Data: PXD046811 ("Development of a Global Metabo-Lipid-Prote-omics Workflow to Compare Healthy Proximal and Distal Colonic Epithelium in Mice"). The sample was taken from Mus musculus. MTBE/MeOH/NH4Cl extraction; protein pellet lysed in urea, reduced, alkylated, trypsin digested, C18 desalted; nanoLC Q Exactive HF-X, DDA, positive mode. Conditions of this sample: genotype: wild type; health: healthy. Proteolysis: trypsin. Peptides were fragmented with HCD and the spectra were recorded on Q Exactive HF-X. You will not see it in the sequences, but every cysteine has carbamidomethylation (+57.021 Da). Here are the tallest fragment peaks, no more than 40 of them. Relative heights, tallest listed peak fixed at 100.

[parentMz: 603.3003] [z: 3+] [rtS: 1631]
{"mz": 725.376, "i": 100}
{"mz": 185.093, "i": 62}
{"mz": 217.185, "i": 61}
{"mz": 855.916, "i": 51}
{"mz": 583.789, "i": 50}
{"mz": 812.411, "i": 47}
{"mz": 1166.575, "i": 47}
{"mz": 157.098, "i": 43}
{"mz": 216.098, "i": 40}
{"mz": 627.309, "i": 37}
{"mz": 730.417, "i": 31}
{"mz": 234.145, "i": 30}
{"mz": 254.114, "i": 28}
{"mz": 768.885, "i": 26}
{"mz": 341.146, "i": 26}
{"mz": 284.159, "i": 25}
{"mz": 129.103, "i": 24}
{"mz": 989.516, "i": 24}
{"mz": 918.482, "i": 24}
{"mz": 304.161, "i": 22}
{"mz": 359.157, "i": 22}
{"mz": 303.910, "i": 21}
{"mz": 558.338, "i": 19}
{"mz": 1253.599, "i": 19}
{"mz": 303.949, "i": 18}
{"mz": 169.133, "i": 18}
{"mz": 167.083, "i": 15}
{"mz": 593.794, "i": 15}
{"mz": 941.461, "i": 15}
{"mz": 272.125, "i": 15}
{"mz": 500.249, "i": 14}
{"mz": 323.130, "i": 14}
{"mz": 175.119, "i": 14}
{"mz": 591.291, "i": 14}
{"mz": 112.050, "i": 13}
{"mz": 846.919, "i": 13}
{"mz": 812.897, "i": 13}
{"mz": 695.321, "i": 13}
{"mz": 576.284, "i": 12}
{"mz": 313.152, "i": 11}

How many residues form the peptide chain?
17 amino acid residues.

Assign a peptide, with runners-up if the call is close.
PSSSPVSPQESPKHESK
Chance of being right: 99%
Runners-up: none in contention

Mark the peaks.
y13++ 725.38; b2+ 185.09; y16++ 855.92; y10++ 583.79; y7+ 812.41; y10+ 1166.58; a2+ 157.10; y11++ 627.31; y2+ 234.15; b3-H2O+ 254.11; y14++ 768.89; b4-H2O+ 341.15; int(SPV) 284.16; y1-H2O+ 129.10; b4+ 359.16; y11+ 1253.60; b2-H2O+ 167.08; y8+ 941.46; b3+ 272.13; y4+ 500.25; y16-H2O++ 846.92; int(SPQ) 313.15

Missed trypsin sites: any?
The peptide has 1, after K13.

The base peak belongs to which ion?
The peak at m/z 725.376 is y13++: the last 13 residues (PVSPQESPKHESK), charge 2+.

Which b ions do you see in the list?
b2, b3 and b4.